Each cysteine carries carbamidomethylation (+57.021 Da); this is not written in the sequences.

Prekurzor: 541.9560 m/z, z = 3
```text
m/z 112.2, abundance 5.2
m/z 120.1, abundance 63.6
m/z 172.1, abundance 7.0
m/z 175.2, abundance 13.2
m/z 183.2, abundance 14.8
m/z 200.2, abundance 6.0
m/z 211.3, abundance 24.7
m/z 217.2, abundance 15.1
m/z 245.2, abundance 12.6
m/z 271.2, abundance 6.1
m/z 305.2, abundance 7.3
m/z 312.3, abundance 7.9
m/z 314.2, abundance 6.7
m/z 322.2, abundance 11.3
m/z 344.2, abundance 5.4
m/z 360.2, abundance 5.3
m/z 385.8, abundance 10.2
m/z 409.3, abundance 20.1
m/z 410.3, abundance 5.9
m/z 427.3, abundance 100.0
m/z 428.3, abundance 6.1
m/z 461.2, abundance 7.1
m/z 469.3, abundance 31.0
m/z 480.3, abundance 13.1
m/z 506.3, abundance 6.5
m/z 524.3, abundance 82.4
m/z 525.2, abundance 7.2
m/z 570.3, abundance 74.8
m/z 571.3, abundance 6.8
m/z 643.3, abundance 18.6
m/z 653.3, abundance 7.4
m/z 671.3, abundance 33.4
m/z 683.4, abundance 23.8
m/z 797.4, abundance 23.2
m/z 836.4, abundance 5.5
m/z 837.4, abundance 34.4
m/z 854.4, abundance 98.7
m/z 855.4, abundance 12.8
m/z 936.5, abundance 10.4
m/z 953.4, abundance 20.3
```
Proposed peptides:
#1 [Delta:H(2)C(2)]-IATDPFVGNLTFFR - 0.90
Theoretical neutral mass: 1622.8457 Da | Bond coverage: 12 of 13 | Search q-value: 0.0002 | Measured neutral mass: 1622.846 Da | Residues whose order the peaks leave open: I1-A2
Matched peaks: y1 175.2, y2 322.2, y3 469.3, y4 570.3, y5 683.4, y6 797.4, y7 854.4, y8 953.4, b2 211.3, b3 312.3, b4 427.3, b5 524.3, b6 671.3, b7 2+ 385.8, y2-NH3 305.2, y7-H2O 836.4, y8-NH3 936.5, b4-H2O 409.3, b5-H2O 506.3, b6-H2O 653.3, a1 112.2, a2 183.2, a6 or b12-H2O 2+ 643.3, immonium F 120.1, b4-H2O 13C 410.3, b4 13C 428.3, b5 13C 525.2, y4 13C 571.3, y7 13C 855.4

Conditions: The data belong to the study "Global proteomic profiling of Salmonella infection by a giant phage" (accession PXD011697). Species sampled: Salmonella phage SPN3US. Conditions of this sample: material: cells; medium: M9CA medium with glucose. Proteins were subjected to digestion with trypsin. MS used: Orbitrap Fusion Lumos. The fragment scans are low resolution (about ±0.5 m/z).